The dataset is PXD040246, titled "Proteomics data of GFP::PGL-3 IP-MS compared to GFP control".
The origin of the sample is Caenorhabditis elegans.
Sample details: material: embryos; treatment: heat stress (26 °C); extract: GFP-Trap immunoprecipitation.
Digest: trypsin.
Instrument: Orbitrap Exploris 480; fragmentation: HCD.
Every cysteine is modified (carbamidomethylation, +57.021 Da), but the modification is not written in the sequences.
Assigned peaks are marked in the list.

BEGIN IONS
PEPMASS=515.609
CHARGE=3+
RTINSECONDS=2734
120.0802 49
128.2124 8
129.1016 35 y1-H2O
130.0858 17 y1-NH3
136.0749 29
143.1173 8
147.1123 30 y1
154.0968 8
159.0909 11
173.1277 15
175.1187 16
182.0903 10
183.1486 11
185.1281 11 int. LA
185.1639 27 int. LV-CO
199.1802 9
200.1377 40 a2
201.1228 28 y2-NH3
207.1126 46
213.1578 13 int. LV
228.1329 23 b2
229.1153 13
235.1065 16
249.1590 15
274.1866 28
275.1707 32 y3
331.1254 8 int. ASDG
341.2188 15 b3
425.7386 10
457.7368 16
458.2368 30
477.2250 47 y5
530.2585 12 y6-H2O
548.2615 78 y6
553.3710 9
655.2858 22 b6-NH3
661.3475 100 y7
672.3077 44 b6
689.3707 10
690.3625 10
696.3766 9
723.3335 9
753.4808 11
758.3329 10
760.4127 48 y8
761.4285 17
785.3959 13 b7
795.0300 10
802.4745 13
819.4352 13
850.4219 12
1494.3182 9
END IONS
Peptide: NLICNGLVLASDGAK
Probability: 99%
Chemical formula: C65H113N19O22S | Theoretical neutral mass: 1543.8028 Da | Matched intensity: 57% | Bonds covered: 9 of 14 | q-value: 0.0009 | Protein: Isoleucine--tRNA ligase, cytoplasmic (iars-1, Q21926) | Residues: 587-601 | Neutral mass: 1543.805 Da